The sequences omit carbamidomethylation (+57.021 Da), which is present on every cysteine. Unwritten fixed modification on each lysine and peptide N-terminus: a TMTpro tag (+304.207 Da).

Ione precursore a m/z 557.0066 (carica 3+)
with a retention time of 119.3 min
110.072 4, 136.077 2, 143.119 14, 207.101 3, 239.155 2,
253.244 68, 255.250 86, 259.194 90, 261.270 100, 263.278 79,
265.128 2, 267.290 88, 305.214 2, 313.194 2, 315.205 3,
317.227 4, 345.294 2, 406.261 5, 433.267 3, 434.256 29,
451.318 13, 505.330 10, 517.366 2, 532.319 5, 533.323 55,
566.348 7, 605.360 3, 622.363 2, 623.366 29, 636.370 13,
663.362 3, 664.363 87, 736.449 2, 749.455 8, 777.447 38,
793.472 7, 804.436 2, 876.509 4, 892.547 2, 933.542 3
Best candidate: EVMIVGIGDK (confidence 0.90)
Modifications: only the fixed ones | Matched intensity: 36% | Backbone bonds with an ion: 9 of 9 | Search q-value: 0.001 | Protein: ATP synthase subunit gamma (LOC100760824, G3GR61) | Position in protein: 127-136 | Measured neutral mass: 1667.998 Da | Order not shown by the fragments: none
Fragment assignments:
110.072 4 n/a, 136.077 2 n/a, 143.119 14 n/a, 207.101 3 n/a, 239.155 2 n/a,
253.244 68 n/a, 255.250 86 n/a, 259.194 90 n/a, 261.270 100 n/a, 263.278 79 n/a,
265.128 2 n/a, 267.290 88 n/a, 305.214 2 whole tag, 313.194 2 n/a, 315.205 3 n/a,
317.227 4 n/a, 345.294 2 n/a, 406.261 5 a1, 433.267 3 n/a, 434.256 29 b1,
451.318 13 y1, 505.330 10 a2, 517.366 2 n/a, 532.319 5 n/a, 533.323 55 b2,
566.348 7 y2, 605.360 3 y3-18, 622.363 2 n/a, 623.366 29 y3, 636.370 13 a3,
663.362 3 n/a, 664.363 87 b3, 736.449 2 y4, 749.455 8 a4, 777.447 38 b4,
793.472 7 y5, 804.436 2 n/a, 876.509 4 b5, 892.547 2 y6, 933.542 3 b6

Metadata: The biological material was derived from Cricetulus griseus. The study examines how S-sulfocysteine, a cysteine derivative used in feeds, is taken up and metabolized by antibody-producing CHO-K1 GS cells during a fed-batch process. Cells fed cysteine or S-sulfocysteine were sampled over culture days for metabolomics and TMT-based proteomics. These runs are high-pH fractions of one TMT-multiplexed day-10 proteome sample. Conditions of this sample: run type: fraction series; strain: CHO-K1 GS; material: cells; extract: tryptic peptides, high pH reversed-phase fraction; fraction: fraction 3. The proteins were cleaved with trypsin. Instrument = timsTOF Pro.